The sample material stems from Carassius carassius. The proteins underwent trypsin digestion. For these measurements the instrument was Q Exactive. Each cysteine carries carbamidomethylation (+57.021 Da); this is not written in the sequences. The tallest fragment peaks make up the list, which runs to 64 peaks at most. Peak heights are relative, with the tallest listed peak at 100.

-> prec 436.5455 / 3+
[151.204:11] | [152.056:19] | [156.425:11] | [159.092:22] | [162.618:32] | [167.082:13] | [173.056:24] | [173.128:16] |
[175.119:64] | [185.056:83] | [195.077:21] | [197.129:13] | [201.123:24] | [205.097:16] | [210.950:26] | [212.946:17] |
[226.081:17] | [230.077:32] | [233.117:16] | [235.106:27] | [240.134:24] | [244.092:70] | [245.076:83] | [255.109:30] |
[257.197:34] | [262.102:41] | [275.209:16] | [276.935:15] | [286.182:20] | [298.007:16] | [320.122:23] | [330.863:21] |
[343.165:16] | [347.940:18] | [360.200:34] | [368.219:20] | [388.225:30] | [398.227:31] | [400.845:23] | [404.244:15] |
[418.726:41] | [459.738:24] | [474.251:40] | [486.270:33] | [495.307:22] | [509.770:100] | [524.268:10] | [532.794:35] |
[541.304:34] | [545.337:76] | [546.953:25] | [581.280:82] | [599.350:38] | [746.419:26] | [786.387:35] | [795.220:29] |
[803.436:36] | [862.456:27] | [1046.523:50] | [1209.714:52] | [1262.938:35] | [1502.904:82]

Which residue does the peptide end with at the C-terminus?
Glutamine, written Q.

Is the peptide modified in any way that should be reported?
No reportable modification.

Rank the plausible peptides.
KKNDIFGDGADQ [0.99]

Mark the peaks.
ion	m/z
int(GDG)	230.077
y2-H2O	244.092
y2-NH3	245.076
b2	257.197
y2	262.102
int(FGD)	320.122
b8++	459.738
b4	486.270
b11++	581.280
b5	599.350
b6	746.419
b7	803.436
b10	1046.523

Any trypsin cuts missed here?
2 left uncut: after K1 and K2.

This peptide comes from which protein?
Rab GDP dissociation inhibitor (LOC113047815, A0A6P6K121, Carassius auratus), residues 437 to 448; the same sequence is also encoded elsewhere (other genes: 1).

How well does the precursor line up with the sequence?
Error -0.5 ppm vs. calculated m/z 436.5457.

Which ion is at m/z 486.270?
What appears at m/z 486.270 is b4, namely the first 4 residues (KKND), charge 1+.